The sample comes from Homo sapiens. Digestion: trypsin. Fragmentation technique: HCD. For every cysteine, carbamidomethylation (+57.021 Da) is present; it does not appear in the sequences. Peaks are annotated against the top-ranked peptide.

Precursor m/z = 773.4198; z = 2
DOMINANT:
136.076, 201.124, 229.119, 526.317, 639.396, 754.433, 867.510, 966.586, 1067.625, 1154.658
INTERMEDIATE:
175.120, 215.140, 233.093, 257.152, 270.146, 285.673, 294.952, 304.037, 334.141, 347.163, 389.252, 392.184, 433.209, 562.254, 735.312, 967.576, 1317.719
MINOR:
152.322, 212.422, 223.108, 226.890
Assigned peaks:
y1 +R: 175.120
y3 +TL: 389.252
y4 +H: 526.317
y5 +I: 639.396
y6 +D: 754.433
y7 +I: 867.510
y8 +V: 966.586
y9 +T: 1067.625
y10 +S: 1154.658
y11 +Y: 1317.719
b2 +DI: 229.119
b3 +Y: 392.184
b5-H2O: 562.254
a2: 201.124
int(TL): 215.140
imm Y: 136.076
Proposed peptide: DIYSTVIDIHTLR
Conf.: high
Not ruled out: none close
Modifications: none
Chemical formula: C69H112N18O22
Calculated monoisotopic mass: 1544.8199 Da
Precursor mass error: +3.4 ppm
Explained intensity: 87%
Protein match: Transmembrane protein 200A (TMEM200A, Q86VY9)
Residues: 162-174
Organism: Homo sapiens
Order taken from the database: D1-I2, T11-L12